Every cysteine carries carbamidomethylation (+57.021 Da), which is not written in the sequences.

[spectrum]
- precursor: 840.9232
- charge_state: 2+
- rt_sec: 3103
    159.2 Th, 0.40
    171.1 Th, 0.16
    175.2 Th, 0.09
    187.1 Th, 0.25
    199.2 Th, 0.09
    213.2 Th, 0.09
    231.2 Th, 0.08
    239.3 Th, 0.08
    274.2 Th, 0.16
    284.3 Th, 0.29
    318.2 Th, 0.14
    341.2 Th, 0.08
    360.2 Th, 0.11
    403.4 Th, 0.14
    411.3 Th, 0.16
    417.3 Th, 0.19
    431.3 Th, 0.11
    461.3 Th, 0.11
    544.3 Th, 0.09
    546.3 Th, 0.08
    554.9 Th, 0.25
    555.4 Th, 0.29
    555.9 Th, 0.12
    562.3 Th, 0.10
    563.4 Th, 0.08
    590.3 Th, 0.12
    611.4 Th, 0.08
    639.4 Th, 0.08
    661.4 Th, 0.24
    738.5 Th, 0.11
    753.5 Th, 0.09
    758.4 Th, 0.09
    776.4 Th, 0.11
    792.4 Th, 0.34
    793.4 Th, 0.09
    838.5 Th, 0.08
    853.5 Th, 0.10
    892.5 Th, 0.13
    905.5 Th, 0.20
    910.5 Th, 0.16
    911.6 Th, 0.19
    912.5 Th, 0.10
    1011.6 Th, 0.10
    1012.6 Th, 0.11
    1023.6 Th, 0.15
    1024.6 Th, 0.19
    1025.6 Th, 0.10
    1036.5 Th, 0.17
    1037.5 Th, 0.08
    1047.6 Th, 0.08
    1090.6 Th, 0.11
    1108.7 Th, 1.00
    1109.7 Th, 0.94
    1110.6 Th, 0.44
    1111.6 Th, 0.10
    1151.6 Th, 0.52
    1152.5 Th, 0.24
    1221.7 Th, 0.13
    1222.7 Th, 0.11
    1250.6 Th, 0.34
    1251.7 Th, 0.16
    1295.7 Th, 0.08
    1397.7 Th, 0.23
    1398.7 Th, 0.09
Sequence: IGLFVDMIMAENAEK (99%)
Modified residues: none
Elemental formula: C74H121N17O23S2
Precursor mass error: +3.3 ppm
Explained intensity: 34%
Backbone bonds with an ion: 10 of 14
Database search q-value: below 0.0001
Source protein: pyruvate, phosphate dikinase (Nmar_0951, A9A2D6)
Residues: 575-589
Species: Nitrosopumilus maritimus
Precursor neutral mass: 1679.832 Da
Explained peaks: b2 (171.1) | b3 (284.3) | a4 (403.4) | b4 (431.3) | y4 (461.3) | b10++ (546.3) | y5 (590.3) | y6 (661.4) | b7-H2O (758.4) | b7 (776.4) | y7 (792.4) | y7 M+1 (793.4) | y8 (905.5) | y9 (1036.5) | y9 M+1 (1037.5) | y10 (1151.6) | y10 M+1 (1152.5) | y11 (1250.6) | y11 M+1 (1251.7) | y12 (1397.7) | y12 M+1 (1398.7)

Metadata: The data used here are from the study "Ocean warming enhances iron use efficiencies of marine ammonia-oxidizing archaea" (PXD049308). Sample from Nitrosopumilus maritimus SCM1. Sample conditions: strain: SCM1; material: whole cells; medium: trace metal clean medium with 1 mM ammonia. The digest was prepared with trypsin. Instrument | Orbitrap Fusion. Expect fragment mass errors of up to 0.5 m/z.